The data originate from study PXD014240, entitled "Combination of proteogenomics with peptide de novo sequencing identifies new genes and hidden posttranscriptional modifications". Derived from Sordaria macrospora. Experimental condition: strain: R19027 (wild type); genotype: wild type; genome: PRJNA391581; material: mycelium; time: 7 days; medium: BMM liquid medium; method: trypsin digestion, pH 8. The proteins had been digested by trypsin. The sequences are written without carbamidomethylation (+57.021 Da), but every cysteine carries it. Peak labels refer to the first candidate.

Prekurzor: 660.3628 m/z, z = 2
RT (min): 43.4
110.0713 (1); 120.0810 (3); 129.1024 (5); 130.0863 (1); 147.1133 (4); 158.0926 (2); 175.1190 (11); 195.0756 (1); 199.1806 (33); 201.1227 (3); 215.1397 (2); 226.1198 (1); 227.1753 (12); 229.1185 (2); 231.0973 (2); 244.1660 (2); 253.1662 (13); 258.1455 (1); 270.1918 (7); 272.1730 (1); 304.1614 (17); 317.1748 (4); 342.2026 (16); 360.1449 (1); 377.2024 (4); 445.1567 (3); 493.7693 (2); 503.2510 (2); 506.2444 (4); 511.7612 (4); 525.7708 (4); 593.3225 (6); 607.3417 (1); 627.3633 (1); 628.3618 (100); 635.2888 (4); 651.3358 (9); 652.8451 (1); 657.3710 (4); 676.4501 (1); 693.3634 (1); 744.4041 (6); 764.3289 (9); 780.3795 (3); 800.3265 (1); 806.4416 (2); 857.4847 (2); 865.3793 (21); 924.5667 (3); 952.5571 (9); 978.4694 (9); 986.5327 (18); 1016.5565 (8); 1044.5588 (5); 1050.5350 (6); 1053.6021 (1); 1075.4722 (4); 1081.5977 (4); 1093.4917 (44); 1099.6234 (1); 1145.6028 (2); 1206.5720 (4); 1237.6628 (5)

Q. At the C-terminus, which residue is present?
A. R (arginine).

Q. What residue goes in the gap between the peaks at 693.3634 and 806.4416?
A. The gap equals 113.0782 and corresponds to leucine or isoleucine (L/I), which has a residue mass of 113.0841.

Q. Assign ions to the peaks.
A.
mz,ion
175.1190,y1
304.1614,y2
693.3634,y5
806.4416,y6
1050.5350,y8
525.7708,y8++
270.1918,b2
627.3633,b5
1016.5565,b8
1145.6028,b9
158.0926,y1-NH3
986.5327,y8-CH4SO
493.7693,y8-CH4SO++
253.1662,b2-NH3
676.4501,b6-CH4SO
952.5571,b8-CH4SO
1081.5977,b9-CH4SO
628.3618,p-CH4SO++
120.0810,Imm-F

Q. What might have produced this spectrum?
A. LRPM[Oxidation]LIFEER
Confidence in the match: 99%

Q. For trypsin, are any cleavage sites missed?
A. Zero.

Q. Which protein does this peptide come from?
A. 4-aminobutyrate aminotransferase (SMACR_01953, A0A8S8ZN27), residues 490 to 499.

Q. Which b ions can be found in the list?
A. b2, b5, b8 and b9.

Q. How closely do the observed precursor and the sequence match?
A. From the calculated m/z, 660.3606, an error of +3.3 ppm follows.